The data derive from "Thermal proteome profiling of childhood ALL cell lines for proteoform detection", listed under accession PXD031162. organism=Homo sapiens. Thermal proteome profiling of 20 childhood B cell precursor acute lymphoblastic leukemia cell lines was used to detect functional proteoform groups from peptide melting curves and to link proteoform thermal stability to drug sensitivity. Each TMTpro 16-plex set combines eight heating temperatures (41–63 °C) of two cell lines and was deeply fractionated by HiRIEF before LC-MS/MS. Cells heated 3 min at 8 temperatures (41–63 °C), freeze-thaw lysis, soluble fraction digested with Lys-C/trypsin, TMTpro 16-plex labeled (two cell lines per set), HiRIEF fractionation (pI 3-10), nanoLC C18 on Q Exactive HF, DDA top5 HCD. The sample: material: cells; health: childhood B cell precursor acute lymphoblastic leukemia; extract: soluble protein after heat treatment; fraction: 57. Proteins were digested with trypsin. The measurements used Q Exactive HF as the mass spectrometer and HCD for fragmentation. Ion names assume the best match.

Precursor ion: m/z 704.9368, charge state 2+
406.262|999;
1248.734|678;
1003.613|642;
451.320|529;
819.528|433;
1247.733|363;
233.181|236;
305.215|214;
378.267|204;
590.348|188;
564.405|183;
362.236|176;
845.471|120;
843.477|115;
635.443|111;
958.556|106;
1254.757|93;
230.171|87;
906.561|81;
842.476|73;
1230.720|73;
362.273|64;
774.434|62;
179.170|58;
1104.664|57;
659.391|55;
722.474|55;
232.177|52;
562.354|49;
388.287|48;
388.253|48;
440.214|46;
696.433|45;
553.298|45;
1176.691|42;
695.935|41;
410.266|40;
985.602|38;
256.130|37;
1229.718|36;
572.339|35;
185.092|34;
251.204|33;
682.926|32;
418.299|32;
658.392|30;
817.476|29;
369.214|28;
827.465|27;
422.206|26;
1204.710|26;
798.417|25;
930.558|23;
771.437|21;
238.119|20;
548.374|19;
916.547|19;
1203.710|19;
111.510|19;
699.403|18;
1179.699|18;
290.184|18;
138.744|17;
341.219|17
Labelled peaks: {"451.320": "y(1) +K[TMTpro]", "564.405": "y(2) +I", "635.443": "y(3) +A", "722.474": "y(4) +S", "819.528": "y(5) +P", "410.266": "y(5)^2", "906.561": "y(6) +S", "1003.613": "y(7) +P", "406.262": "b(1) +[TMTpro]-T", "590.348": "b(3) +PS", "774.434": "b(5) +PS", "845.471": "b(6) +A", "958.556": "b(7) +I", "985.602": "y(7)-H2O", "572.339": "b(3)-H2O", "827.465": "b(6)-H2O", "378.267": "a(1)", "562.354": "a(3)", "817.476": "a(6)", "930.558": "a(7)", "695.935": "parent-H2O^2", "185.092": "internal PS", "238.119": "internal PSA-H2O", "256.130": "internal PSA", "369.214": "internal PSAI", "440.214": "internal PSPSA", "553.298": "internal PSPSAI", "305.215": "intact tag", "696.433": "parent-H2O^2 13C"}
Peptide call: [TMTpro]-TPSPSAIK[TMTpro], probability 0.99
Chemical formula: C51[13C]14H111N11[15N]4O18 | Precursor error: +0.6 ppm | Share of listed intensity explained: 62% | Backbone bonds with an ion: 7 of 7 | Protein match: Proline-rich protein PRCC (PRCC, Q92733) | Residues: 239-246 | Measured neutral mass: 1407.859 Da | Cleavage: one end was not made by the enzyme | Stretches of unproven order: none